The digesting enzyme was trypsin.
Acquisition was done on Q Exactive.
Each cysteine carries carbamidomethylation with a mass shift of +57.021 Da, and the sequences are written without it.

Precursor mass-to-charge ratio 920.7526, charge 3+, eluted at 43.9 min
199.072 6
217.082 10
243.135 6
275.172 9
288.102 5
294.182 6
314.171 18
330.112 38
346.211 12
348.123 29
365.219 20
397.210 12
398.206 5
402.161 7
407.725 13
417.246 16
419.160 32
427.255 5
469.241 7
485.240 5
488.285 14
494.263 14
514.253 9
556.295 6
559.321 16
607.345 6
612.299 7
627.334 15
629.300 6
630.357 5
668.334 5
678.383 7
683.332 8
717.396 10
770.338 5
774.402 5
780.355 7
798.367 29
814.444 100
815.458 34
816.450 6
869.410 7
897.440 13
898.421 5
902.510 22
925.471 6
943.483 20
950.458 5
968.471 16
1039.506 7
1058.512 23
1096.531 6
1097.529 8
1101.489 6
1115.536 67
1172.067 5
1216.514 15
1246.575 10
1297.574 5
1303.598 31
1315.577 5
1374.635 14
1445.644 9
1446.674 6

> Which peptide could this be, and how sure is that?
DTMAPIGESGAADVAAGMGDEPSAAAAAGAK (firm, 99%)

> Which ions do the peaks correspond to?
199.072 is b2-H2O | 217.082 is b2 | 275.172 is y3 | 330.112 is b3-H2O | 346.211 is y4 | 348.123 is b3 | 397.210 is internal PIGE | 398.206 is internal PSAAA | 407.725 is y10 2+ | 417.246 is y5 | 419.160 is b4 | 469.241 is internal PSAAAA | 488.285 is y6 | 559.321 is y7 | 629.300 is b6 | 630.357 is y8 | 717.396 is y9 | 814.444 is y10 | 925.471 is y11-H2O | 943.483 is y11 | 1058.512 is y12 | 1097.529 is y13-H2O | 1101.489 is b12 | 1115.536 is y13 | 1216.514 is b13 | 1246.575 is y14 | 1297.574 is b14-H2O | 1303.598 is y15 | 1315.577 is b14 | 1374.635 is y16

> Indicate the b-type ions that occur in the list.
b2, b3, b4, b6, b12, b13 and b14.